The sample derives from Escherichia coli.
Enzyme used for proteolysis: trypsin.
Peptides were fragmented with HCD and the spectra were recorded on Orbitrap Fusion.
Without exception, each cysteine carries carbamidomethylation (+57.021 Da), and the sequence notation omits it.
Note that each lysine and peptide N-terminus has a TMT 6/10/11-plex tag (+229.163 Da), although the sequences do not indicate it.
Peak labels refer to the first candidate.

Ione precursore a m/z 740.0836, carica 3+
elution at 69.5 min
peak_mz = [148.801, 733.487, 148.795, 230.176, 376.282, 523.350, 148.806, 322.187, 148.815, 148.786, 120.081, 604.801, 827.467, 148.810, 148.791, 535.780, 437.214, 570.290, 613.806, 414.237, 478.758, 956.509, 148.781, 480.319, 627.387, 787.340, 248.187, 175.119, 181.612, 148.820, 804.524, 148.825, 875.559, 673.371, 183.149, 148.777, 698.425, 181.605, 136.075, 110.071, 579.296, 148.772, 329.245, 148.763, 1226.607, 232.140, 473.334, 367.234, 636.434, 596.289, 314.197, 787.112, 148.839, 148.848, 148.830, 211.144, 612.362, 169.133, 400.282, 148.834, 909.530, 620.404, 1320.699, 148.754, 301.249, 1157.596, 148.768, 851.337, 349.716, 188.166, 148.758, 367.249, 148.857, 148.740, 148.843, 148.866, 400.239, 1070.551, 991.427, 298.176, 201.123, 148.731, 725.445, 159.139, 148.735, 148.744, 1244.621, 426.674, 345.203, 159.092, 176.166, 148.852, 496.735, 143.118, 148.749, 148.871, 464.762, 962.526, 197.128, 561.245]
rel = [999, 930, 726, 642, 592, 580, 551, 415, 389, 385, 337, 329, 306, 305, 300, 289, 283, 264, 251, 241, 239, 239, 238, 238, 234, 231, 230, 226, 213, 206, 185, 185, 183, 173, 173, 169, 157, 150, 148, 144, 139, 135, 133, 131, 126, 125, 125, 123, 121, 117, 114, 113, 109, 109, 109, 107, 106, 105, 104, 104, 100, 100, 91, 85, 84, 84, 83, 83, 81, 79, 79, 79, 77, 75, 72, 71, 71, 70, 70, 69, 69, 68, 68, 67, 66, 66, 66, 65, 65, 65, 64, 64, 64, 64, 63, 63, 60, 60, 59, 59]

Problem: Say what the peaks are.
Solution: {"y1+ +K": 376.282, "y2+ +F": 523.350, "y3+ +L": 636.434, "y4+ +P": 733.487, "y4++": 367.249, "y5+ +A": 804.524, "y6+ +A": 875.559, "b1+ +H": 367.234, "b2+ +I": 480.319, "b3+ +F": 627.387, "b3++": 314.197, "b4+ +A": 698.425, "b4++": 349.716, "b5+ +E": 827.467, "b5++": 414.237, "b6+ +E": 956.509, "b6++": 478.758, "b7+ +N": 1070.551, "b7++": 535.780, "b8+ +S": 1157.596, "b8++": 579.296, "b9+ +S": 1244.621, "b8-H2O++": 570.290, "b9-H2O+": 1226.607, "b9-H2O++": 613.806, "H immonium": 110.071, "F immonium": 120.081}

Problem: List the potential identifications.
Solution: HIFAEENSSVAAPLFK
Chance of being right: 0.99

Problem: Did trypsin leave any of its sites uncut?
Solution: There are none.

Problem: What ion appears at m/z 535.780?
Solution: The m/z 535.780 peak is b7++, meaning the first 7 residues (HIFAEEN), charge 2+.

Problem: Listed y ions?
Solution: y1, y2, y3, y4, y5 and y6.